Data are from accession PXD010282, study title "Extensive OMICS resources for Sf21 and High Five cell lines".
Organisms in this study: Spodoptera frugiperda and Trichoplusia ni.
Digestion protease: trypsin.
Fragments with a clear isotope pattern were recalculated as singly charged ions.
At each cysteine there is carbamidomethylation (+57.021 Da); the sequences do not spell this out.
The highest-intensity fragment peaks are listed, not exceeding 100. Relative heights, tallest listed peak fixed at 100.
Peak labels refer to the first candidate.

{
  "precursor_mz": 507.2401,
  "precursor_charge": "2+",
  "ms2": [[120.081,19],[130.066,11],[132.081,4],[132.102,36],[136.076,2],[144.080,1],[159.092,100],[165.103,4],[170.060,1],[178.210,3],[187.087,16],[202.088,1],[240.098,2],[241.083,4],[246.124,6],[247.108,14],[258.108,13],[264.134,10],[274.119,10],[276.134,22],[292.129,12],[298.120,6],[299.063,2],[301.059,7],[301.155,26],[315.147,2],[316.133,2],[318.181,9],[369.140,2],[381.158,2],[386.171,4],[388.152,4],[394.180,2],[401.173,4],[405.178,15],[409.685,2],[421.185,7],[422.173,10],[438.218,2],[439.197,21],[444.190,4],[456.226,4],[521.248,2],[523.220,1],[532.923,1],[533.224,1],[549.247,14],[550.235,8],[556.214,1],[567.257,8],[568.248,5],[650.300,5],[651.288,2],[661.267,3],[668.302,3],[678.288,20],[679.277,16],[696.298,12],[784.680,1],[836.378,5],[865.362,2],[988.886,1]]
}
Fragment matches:
ion	m/z
y1 +I	132.102
y2 +W	318.181
b2 +QY	292.129
b3 +F	439.197
b4 +Q	567.257
b5 +E	696.298
b2-18	274.119
b3-18	421.185
b3-17	422.173
b4-18	549.247
b5-18	678.288
b5-17	679.277
a2	264.134
a5	668.302
QE-18 internal	240.098
QE internal	258.108
FQ internal	276.134
FQE internal	405.178
QEW internal	444.190
immonium F	120.081
immonium Y	136.076
immonium W	159.092
Leading candidate: QYFQEWI
Chance of being right: 98%
PTMs: none
Calculated monoisotopic mass: 1012.4654 Da
Precursor error: +0.2 ppm
Share of listed intensity explained: 68%
Bond coverage: 5 of 6
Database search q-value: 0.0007
Protein match: Gelsolin-like isoform X1 (LOC113509025, A0A7E5X4C7)
Order not fixed by the main ion series: Q1-Y2